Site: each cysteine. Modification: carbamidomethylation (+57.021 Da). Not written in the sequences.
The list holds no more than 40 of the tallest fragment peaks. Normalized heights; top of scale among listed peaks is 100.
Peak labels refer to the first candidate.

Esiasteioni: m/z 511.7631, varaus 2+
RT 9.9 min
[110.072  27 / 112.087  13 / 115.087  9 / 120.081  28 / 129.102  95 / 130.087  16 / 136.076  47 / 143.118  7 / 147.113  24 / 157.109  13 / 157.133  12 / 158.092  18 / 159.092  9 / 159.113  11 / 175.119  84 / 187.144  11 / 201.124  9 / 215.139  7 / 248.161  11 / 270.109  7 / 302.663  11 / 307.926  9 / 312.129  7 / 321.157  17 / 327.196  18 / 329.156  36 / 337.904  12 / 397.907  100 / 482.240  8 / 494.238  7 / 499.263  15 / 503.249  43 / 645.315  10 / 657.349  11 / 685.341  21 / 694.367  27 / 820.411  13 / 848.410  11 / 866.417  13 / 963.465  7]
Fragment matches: 175.119 (y1) | 694.367 (y5) | 866.417 (y7) | 329.156 (b3) | 499.263 (b5) | 685.341 (b6) | 848.410 (b7) | 157.109 (y1-H2O) | 158.092 (y1-NH3) | 321.157 (y2-NH3) | 312.129 (b3-NH3) | 482.240 (b5-NH3) | 657.349 (a6) | 820.411 (a7) | 503.249 (precursor-NH3++) | 112.087 (immonium R-NH3) | 136.076 (immonium Y) | 159.092 (immonium W)
Hits:
1. RGDLGWYR: 0.99
PTMs: none
Precursor mass error: +2.2 ppm
Share of listed intensity explained: 47%
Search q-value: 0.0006
Taxon: Brachypodium distachyon
Measured neutral mass: 1021.512 Da
Residues whose order the peaks leave open: G2-D3, L4-G5

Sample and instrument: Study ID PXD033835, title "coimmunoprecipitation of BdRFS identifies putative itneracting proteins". Sample source (organism): Brachypodium distachyon. Co-IP eluates run briefly on 12.5% SDS-PAGE, excised as single band, reduced, alkylated, in-gel trypsin digested; nanoLC on C18 PepMap 25 cm, 30 min gradient; Q Exactive HF-X top-15 DDA with HCD. Experimental condition: material: leaf; health: healthy; extract: co-immunoprecipitation eluate, in-gel trypsin digest. The proteins were cleaved with trypsin. Fragmentation | HCD.